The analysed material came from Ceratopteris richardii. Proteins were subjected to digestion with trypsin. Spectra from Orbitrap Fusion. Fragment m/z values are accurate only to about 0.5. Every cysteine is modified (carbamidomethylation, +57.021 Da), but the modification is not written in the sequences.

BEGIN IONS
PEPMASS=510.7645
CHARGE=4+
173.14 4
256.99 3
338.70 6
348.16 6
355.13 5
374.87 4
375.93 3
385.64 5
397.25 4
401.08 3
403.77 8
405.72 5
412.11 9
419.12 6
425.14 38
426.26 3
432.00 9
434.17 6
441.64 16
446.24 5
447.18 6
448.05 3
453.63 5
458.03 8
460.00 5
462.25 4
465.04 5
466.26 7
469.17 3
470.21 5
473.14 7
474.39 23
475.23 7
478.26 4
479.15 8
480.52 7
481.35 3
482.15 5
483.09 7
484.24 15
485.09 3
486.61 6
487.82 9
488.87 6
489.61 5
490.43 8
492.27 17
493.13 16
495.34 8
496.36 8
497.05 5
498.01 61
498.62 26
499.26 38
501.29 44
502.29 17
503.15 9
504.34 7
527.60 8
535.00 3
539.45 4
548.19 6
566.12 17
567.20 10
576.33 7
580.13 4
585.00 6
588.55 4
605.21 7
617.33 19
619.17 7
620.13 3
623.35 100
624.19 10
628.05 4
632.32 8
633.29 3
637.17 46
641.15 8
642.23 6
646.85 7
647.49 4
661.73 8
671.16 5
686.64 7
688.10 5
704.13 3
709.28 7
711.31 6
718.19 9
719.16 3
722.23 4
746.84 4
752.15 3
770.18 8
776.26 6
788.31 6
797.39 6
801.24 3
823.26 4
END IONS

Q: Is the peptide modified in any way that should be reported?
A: No modification to report.

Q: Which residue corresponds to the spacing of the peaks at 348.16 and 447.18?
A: They sit 99.02 apart, and that matches valine (V) (residue mass 99.07).

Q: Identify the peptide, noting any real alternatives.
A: TADGDEGGKHQLIVATVSGGK
Posterior probability: 99%

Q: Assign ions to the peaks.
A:
* 623.35 = y19^3
* 498.62 = b15^3
* 566.12 = y17^3
* 441.64 = b13^3
* 718.19 = y8 or y15-NH3^2
* 632.32 = b20^3
* 348.16 = y4
* 447.18 = y5
* 173.14 = b2

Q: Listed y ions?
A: y4, y5, y17 and y19.